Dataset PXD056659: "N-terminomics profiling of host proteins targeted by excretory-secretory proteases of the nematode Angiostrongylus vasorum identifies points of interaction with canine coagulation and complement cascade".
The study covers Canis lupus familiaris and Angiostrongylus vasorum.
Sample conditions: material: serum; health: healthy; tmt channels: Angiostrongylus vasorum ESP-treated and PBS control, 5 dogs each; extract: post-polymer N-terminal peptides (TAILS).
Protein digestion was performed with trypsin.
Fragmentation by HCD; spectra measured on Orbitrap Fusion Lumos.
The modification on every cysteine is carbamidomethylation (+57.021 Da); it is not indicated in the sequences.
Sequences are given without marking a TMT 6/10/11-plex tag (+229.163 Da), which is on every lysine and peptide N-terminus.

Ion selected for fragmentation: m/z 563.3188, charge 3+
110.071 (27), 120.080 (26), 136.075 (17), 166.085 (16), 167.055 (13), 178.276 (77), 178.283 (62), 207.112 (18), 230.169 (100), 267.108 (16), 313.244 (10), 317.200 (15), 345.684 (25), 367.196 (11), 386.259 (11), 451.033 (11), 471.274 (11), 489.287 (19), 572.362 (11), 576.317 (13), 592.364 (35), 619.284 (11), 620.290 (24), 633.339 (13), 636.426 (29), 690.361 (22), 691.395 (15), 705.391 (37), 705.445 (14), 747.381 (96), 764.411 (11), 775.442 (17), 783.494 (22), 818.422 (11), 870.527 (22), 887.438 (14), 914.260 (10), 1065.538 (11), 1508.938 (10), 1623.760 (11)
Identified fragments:
166.085 → y1+
636.426 → y3+
783.494 → y4+
870.527 → y5+
317.200 → b1+
489.287 → b3+
576.317 → b4+
633.339 → b5+
690.361 → b6+
747.381 → b7+
818.422 → b8+
705.391 → b11++
471.274 → b3-H2O+
887.438 → b9-H2O+
592.364 → int. SFK
705.445 → int. SFKL
120.080 → imm. F
230.169 → whole tag
Assignment: SATSGGGASFKLF
Assignment confidence: almost certain
Modified residues: only the fixed ones
Error: -0.1 ppm
Intensity explained: 55%
Cleavages seen: 11 of 12
Protein match: Fc receptor like 2 (LOC490399, A0A8C0YZN7)
Residues: 387-399